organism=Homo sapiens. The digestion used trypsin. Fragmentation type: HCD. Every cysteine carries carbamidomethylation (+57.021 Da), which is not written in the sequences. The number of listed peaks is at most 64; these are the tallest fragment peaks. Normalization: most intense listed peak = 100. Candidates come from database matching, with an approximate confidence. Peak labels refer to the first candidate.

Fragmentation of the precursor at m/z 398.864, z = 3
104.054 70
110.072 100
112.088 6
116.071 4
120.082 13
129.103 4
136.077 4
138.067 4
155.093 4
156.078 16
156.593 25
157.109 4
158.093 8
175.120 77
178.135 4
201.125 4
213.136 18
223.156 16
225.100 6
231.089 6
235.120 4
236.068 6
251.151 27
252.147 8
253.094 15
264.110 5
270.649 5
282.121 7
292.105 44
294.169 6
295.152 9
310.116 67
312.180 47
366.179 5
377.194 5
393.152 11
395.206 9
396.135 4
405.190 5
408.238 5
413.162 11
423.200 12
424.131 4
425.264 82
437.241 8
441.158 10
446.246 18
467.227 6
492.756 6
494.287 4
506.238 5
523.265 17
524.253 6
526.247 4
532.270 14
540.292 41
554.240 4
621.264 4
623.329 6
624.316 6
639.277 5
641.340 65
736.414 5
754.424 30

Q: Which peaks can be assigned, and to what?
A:
175.12  y1+
312.18  y2+
156.59  y2++
425.26  y3+
213.14  y3++
540.29  y4+
270.65  y4++
641.34  y5+
754.42  y6+
446.25  y7++
532.27  y9++
441.16  b4+
554.24  b5+
157.11  y1-H2O+
158.09  y1-NH3+
294.17  y2-H2O+
295.15  y2-NH3+
408.24  y3-NH3+
523.27  y4-NH3+
623.33  y5-H2O+
624.32  y5-NH3+
736.41  y6-H2O+
437.24  y7-H2O++
413.16  a4+
526.25  a5+
223.16  HL-CO internal
225.10  DH-CO internal
251.15  HL internal
253.09  DH internal
310.12  GDH internal
366.18  DHL internal
423.20  GDHL internal
467.23  DHLT internal
104.05  immonium M
110.07  immonium H
112.09  immonium R-NH3

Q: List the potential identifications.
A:
- MGDHLTN[Deamidated]LHR: very strong